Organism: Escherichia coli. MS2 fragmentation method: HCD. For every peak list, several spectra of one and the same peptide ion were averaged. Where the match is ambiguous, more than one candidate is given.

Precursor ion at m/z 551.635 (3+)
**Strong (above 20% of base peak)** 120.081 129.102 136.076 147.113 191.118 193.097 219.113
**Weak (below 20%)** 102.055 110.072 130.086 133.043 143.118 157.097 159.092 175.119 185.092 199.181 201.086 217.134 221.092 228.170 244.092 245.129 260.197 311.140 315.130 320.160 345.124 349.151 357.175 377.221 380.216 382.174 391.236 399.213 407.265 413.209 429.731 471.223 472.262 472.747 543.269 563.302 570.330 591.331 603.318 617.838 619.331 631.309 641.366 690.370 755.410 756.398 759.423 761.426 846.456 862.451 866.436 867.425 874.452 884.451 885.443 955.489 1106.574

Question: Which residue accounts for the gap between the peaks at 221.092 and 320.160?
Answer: The residue matching the gap of 99.068 is valine (V), residue mass 99.068.

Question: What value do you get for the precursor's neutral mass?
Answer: 1651.883 Da; that is (m/z − 1.00728) times 3.

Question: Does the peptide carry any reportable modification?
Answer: No.

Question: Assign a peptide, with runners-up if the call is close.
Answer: GYVVKPFTAATLEEK (confidence 99%)

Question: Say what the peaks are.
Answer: 120.081: F immonium; 129.102: y(1)-H2O; 193.097: a(2); 136.076: Y immonium; 147.113: y(1); 130.086: y(1)-NH3; 1106.574: y(10); 221.092: b(2); 102.055: E immonium; 690.370: y(6); 617.838: y(11)²⁺; 320.160: b(3); 619.331: y(5); 862.451: y(8)

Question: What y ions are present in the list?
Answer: y1, y5, y6, y8, y10 and y11.